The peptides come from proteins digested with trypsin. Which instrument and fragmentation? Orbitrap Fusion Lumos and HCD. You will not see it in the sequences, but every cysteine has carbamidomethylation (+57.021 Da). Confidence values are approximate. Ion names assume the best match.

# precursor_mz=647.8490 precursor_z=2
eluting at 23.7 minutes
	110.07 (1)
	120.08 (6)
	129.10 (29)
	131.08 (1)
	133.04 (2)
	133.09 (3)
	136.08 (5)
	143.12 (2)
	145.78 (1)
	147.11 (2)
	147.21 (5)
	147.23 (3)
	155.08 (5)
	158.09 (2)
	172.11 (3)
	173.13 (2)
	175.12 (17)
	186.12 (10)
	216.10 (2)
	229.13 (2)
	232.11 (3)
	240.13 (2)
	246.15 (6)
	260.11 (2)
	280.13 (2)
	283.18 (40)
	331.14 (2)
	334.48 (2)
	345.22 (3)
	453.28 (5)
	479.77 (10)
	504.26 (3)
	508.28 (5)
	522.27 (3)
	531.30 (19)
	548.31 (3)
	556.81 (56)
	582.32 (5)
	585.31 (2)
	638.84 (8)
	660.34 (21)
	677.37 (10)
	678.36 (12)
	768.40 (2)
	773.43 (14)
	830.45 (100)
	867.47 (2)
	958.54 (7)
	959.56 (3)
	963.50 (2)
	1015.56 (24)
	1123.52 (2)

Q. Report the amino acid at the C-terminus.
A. It is arginine (R).

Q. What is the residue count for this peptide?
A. It has 12 residues.

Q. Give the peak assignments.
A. 175.12: y1 +R | 246.15: y2 +A | 345.22: y3 +V | 531.30: y4 +W | 660.34: y5 +E | 773.43: y6 +L | 830.45: y7 +G | 958.54: y8 +K | 479.77: y8²⁺ | 1015.56: y9 +G | 508.28: y9²⁺ | 556.81: y10²⁺ +P | 280.13: b3 +[Gln->pyro-Glu]-QAP | 522.27: b6 +GKG | 158.09: y1-NH3 | 229.13: y2-NH3 | 548.31: y10-NH3²⁺ | 504.26: b6-H2O | 155.08: a2 | 638.84: precursor-H2O²⁺ | 186.12: internal GK | 283.18: internal PGK | 453.28: internal PGKGL | 582.32: internal PGKGLE

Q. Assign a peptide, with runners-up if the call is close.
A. [Gln->pyro-Glu]-QAPGKGLEWVAR (high)

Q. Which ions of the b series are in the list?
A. b3 and b6.

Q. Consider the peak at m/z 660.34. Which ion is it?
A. Ion y5 is the peak at m/z 660.34: the last 5 residues (EWVAR), charge 1+.